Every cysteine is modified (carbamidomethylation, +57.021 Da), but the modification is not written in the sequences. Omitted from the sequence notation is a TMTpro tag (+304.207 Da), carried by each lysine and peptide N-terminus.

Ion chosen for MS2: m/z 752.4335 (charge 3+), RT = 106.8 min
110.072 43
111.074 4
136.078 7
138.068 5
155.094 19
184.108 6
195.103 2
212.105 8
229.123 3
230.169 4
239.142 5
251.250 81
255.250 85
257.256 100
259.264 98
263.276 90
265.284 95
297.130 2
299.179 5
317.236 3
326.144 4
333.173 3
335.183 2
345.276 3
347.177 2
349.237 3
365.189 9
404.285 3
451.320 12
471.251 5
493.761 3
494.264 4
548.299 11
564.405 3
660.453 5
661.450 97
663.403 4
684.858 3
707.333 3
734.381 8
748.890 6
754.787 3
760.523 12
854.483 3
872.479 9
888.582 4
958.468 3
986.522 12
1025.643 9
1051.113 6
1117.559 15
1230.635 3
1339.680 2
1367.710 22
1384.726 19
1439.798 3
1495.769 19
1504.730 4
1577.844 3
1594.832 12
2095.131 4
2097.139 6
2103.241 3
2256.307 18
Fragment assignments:
- 451.320: y1 +K
- 564.405: y2 +I
- 661.450: y3 +P
- 760.523: y4 +V
- 888.582: y5 +Q
- 1025.643: y6 +H
- 548.299: b2 +QD
- 872.479: b5 +LPN
- 986.522: b6 +N
- 1117.559: b7 +M
- 1230.635: b8 +I
- 1367.710: b9 +H
- 1495.769: b10 +Q
- 1594.832: b11 +V
- 326.144: internal PNN
- 707.333: internal PNNMIH
- 110.072: H immonium
- 111.074: H immonium+i
Peptide: QDLPNNMIHQVPIK - 99%
Calculated mass: 2254.2753 Da
Mass error: +1.5 ppm
Explained intensity: 28%
Bond coverage: 10 of 13
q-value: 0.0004
Measured neutral mass: 2254.279 Da
Peptide ends: one end was not made by the enzyme
Order not shown by the fragments: Q1-D2, L3-N5

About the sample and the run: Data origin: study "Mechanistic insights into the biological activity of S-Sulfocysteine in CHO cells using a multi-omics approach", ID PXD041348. organism=Cricetulus griseus. Conditions of this sample: run type: fraction series; strain: CHO-K1 GS; material: cells; extract: tryptic peptides, high pH reversed-phase fraction; fraction: fraction 3. Digest: trypsin. Acquisition instrument: timsTOF Pro.